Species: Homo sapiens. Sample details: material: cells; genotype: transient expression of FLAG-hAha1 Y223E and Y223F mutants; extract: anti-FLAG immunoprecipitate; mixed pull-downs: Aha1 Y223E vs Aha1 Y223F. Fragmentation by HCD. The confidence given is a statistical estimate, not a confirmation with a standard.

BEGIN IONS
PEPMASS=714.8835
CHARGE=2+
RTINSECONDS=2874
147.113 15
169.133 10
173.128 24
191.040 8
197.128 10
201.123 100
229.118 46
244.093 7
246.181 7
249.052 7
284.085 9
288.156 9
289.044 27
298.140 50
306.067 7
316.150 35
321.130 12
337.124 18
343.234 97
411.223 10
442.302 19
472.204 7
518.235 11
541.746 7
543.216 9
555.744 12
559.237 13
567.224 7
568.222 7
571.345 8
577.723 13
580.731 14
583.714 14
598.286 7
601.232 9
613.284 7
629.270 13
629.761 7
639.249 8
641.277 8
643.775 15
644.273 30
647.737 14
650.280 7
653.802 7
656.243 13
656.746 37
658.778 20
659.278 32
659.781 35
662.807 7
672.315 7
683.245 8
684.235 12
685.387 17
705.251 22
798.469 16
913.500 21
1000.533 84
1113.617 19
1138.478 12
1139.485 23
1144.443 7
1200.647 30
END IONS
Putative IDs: {"DLSLSDLNEVPVK": 0.99}
Modifications: none
Elemental formula: C62H105N15O23
Calculated mass: 1427.7508 Da
Precursor mass error: +1.2 ppm
Intensity explained: 52%
Protein: Leucine-rich repeat-containing protein 59 (LRRC59, Q96AG4)
Position in protein: 21-33
Taxon: Homo sapiens
Order not fixed by the main ion series: D1-L2
Ions assigned:
y1	147.113
VP-CO internal	169.133
VP internal	197.128
a2	201.123
b2	229.118
NE internal	244.093
y2	246.181
a3	288.156
b3-H2O	298.140
b3	316.150
y3	343.234
b4-H2O	411.223
y4	442.302
DLNE internal	472.204
y5	571.345
b6-H2O	613.284
y6	685.387
y7	798.469
y8	913.500
y9	1000.533
y10	1113.617
y11	1200.647